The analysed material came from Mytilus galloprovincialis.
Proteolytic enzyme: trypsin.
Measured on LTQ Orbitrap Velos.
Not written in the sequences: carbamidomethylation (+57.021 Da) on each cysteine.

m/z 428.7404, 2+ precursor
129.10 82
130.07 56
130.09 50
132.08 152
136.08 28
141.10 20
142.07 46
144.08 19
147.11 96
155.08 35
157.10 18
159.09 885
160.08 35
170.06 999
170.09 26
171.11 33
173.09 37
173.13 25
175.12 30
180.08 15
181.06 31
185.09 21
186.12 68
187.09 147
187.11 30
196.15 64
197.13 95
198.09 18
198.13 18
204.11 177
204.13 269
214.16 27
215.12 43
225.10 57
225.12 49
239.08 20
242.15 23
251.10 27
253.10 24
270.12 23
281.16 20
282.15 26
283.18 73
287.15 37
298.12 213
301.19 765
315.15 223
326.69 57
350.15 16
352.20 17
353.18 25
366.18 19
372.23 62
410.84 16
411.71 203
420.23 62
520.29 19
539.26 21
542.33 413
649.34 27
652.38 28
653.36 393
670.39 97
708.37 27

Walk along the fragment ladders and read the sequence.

A precursor at m/z 428.7404 with charge 2+ means a neutral mass of 855.466 Da.

y series, C-terminal end first, starting from the mass of water plus a proton (19.018):
y1 147.11: +128.09 = K
y2 204.13: +57.02 = G
y3 301.19: +97.06 = P
y4 372.23: +71.04 = A
y6 542.33: +170.10 = tentatively A + V, or G + L/I, order unknown
y7 670.39: +128.06 = Q
Remaining mass between the last y ion and MH+: 186.08 = W

Sequence with mass gaps: WQ[170.10]APGK.

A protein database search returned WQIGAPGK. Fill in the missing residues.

The gap of 170.10 is IG, calculated 170.106.
Total: 855.460 Da calculated, 855.466 Da from the precursor.

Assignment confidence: firm, 99%
Ions assigned:
129.10	y1-H2O
130.09	y1-NH3
147.11	y1
155.08	int. PG
159.09	immonium W
171.11	int. IG
186.12	y2-H2O
187.11	y2-NH3
204.13	y2
214.16	int. QI-CO
242.15	int. QI
283.18	y3-H2O
287.15	a2
298.12	b2-NH3
301.19	y3
315.15	b2
372.23	y4
420.23	p-NH3++
539.26	b5-NH3
542.33	y6
653.36	y7-NH3
670.39	y7